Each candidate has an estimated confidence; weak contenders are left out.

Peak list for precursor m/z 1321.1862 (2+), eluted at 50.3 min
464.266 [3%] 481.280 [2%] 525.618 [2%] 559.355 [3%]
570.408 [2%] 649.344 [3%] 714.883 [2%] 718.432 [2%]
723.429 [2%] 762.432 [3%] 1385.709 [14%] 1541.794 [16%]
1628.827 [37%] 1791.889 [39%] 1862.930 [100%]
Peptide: GGALGPVNIAYSGVYQWWYTIGLR
How sure: highly likely
Runners-up: n/a
Theoretical neutral mass: 2640.3489 Da
Matched intensity: 90%
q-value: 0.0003
Measured neutral mass: 2640.358 Da
Stretches of unproven order: G1-I9, G13-V14, Y15-Y19, T20-R24
Peak labels:
- y5, 559.355
- y10, 1385.709
- y12 +GV, 1541.794
- y13 +S, 1628.827
- y14 +Y, 1791.889
- y15 +A, 1862.930

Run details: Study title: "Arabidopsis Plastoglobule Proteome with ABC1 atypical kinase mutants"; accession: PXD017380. The analysed material came from Arabidopsis thaliana. Experimental condition: strain: Col-0; time: 2.5 weeks growth; medium: soil, 16 hour photoperiod. The peptides result from digestion with trypsin. Spectra from Q Exactive.